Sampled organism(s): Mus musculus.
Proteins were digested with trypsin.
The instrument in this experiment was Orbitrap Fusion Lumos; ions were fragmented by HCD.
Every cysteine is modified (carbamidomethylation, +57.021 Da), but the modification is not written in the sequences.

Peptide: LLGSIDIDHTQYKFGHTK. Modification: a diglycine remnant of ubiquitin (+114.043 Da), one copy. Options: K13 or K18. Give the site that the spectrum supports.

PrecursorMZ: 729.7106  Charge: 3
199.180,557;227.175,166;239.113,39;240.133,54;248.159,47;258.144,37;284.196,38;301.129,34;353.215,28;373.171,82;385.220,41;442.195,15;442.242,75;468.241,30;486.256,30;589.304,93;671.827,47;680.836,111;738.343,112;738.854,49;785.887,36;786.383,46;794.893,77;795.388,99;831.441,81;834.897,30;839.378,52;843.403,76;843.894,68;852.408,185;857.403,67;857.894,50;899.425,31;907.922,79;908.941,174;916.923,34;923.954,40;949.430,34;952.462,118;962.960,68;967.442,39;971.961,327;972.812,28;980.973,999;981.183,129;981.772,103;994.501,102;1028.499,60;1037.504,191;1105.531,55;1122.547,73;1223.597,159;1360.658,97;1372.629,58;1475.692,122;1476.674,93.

Ion evidence (y2 at 248.159, y4 at 442.242 and y5 at 589.304) fits K13, not K18. The modification is assigned to K13: LLGSIDIDHTQYK[GG]FGHTK.

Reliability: firm
Annotated peaks: y16++ 980.973, a2 199.180, y16-H2O++ 971.961, y17++ 1037.504, y13++ 852.408, y14++ 908.941, b2 227.175, y9 1223.597, y11 1475.692, y15++ 952.462, y11++ 738.343, y10++ 680.836, y7 994.501, y12++ iso1 795.388, y10 1360.658, y5 589.304, GSID internal 373.171, y6 831.441, y12++ 794.893, y13-H2O++ 843.403, y4 442.242, y8 1122.547, y13-NH3++ 843.894, y17-H2O++ 1028.499, y8-NH3 1105.531, LGS-H2O internal 240.133, y10-H2O++ 671.827, y2 248.159, y12-NH3++ 786.383, y3 385.220, HT internal 239.113, b3 284.196, LGS internal 258.144, y12-H2O++ 785.887, b4-H2O 353.215